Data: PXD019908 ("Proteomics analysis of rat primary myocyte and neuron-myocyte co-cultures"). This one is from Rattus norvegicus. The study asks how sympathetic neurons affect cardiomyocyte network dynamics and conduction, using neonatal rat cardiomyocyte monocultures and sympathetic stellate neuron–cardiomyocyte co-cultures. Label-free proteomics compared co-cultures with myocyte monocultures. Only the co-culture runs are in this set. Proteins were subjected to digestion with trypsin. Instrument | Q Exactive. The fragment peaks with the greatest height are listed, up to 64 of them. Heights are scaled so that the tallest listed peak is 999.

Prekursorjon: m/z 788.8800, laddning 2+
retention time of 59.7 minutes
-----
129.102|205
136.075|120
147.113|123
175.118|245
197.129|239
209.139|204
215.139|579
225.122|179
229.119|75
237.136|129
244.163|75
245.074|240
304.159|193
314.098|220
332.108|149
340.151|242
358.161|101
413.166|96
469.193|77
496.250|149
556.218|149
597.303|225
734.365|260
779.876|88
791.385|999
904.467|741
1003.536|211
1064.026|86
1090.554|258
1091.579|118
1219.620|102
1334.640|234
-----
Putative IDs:
1. EIDESVLGHTGTYR, 99%
Modifications: none; Formula: C67H105N19O25; Monoisotopic mass: 1575.7529 Da; Mass error: -4.7 ppm; Intensity explained: 76%; Bond coverage: 10 of 13; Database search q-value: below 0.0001; Organism: Rattus norvegicus; Measured neutral mass: 1575.745 Da; Order not fixed by the main ion series: E1-I2, G11-Y13
Peak identities: 136.075: imm(Y), 175.118: y(1)+, 215.139: a(2)+, 225.122: b(2)-H2O+, 229.119: int ID, 314.098: int DES-H2O, 332.108: int DES, 340.151: b(3)-H2O+, 358.161: b(3)+, 469.193: b(4)-H2O+, 496.250: y(4)+, 556.218: b(5)-H2O+, 597.303: y(5)+, 734.365: y(6)+, 779.876: prec-H2O++, 791.385: y(7)+, 904.467: y(8)+, 1003.536: y(9)+, 1090.554: y(10)+, 1219.620: y(11)+, 1334.640: y(12)+